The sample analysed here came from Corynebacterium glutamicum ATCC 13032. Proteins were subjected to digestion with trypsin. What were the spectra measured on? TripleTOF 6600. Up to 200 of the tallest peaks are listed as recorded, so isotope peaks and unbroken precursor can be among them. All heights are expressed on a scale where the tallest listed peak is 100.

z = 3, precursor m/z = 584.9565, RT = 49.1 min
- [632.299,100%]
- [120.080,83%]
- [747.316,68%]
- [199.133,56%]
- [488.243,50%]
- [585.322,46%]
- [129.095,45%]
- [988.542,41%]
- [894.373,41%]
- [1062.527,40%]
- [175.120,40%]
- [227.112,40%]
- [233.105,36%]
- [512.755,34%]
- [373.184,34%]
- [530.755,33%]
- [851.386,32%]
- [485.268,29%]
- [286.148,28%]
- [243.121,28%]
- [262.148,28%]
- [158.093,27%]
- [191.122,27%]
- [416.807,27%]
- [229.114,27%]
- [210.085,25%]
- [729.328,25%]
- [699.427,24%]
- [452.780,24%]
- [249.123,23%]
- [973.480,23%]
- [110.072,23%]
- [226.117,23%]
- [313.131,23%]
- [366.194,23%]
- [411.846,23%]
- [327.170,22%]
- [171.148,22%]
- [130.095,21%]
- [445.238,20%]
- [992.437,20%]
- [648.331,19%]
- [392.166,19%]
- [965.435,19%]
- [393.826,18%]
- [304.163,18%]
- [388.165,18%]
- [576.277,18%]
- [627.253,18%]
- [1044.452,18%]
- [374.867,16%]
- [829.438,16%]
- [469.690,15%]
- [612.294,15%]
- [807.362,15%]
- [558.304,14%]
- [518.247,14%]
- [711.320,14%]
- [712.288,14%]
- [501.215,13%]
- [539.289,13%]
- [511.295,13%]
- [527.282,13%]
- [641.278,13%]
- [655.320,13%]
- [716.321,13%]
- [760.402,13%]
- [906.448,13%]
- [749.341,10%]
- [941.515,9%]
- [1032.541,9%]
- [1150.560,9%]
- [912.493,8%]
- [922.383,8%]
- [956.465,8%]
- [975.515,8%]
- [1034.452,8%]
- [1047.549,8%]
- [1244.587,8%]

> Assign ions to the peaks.
175.120	y1 +R
262.148	y2 +S
488.243	y4 +PE
632.299	y6 +GS
747.316	y7 +D
894.373	y8 +F
965.435	y9 +A
445.238	b4
576.277	b5 +M
158.093	y1-NH3
373.184	y3-H2O
729.328	y7-H2O
327.170	b3-NH3
988.542	b9-H2O
120.080	imm F

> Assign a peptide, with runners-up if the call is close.
TNKTMLVAFDGSPESR - 0.99

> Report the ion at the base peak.
That's y6 at m/z 632.299, in other words the last 6 residues (GSPESR), charge 1+.

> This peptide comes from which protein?
Universal stress protein UspA and related nucleotide-binding proteins (Cgl2853, Q8NLT4), residues 2 to 17.